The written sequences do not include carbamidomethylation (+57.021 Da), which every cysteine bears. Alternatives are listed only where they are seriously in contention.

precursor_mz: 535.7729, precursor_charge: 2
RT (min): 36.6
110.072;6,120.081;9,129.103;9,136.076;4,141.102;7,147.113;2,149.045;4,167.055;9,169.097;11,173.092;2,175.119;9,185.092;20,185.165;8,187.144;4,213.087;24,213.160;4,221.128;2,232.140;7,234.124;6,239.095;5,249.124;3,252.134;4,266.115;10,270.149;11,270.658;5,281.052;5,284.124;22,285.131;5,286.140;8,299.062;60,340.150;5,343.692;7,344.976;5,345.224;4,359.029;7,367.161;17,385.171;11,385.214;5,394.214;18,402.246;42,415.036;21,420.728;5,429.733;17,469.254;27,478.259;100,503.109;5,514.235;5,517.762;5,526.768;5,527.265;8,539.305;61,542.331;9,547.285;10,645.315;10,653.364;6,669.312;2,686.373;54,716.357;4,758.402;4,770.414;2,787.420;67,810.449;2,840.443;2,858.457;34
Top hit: DPATFHGLGR
Estimated confidence: 0.99
Modifications: none
Formula: C47H71N15O14
Explained intensity: 71%
Protein: Reticulon-4 receptor (RTN4R, Q9BZR6)
Location: 122-131
Order not fixed by the main ion series: none
Peak assignments:
y9++	478.259
y7	787.420
y5	539.305
y6	686.373
y4	402.246
y8	858.457
y9-H2O++	469.254
b2	213.087
b3	284.124
a2	185.092
y7++	394.214
y8++	429.733
b4-H2O	367.161
b4	385.171
int(PA)	169.097
b3-H2O	266.115
y1	175.119
Imm-F	120.081
prec-NH3++	527.265
y2	232.140
y6++	343.692
int(PA-CO)	141.102
Imm-H	110.072
y8-H2O++	420.728
prec-H2O++	526.768
b5-H2O	514.235
y3	345.224
int(TF)	249.124
int(TF-CO)	221.128
int(AT)	173.092
y8-H2O	840.443

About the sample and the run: The biological material was derived from Homo sapiens. Dissociation method: HCD.